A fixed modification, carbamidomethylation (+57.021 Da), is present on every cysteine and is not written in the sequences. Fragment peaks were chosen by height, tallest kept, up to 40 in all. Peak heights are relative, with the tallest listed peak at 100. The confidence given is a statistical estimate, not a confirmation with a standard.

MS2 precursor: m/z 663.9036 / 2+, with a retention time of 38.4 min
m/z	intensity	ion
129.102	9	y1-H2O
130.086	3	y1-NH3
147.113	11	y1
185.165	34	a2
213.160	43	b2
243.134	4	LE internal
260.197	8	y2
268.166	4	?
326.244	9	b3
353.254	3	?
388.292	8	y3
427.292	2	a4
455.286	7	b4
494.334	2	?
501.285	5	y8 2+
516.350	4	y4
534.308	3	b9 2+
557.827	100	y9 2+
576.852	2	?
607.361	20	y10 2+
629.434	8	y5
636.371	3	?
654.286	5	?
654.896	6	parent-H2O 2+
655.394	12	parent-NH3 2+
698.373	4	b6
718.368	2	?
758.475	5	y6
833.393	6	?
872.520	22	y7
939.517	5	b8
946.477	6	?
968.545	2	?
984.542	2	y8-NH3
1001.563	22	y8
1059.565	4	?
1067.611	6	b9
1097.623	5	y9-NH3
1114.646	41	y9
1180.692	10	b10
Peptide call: LVLENELQKLK
Estimated probability: 0.99
Modified residues: none
Molecular formula: C60H107N15O18
Calculated mass: 1325.7919 Da
Precursor mass error: +0.6 ppm
Cleavages seen: 10 of 10
Order not fixed by the main ion series: none

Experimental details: Fragmentation mode: HCD. Origin: chemical peptide synthesis.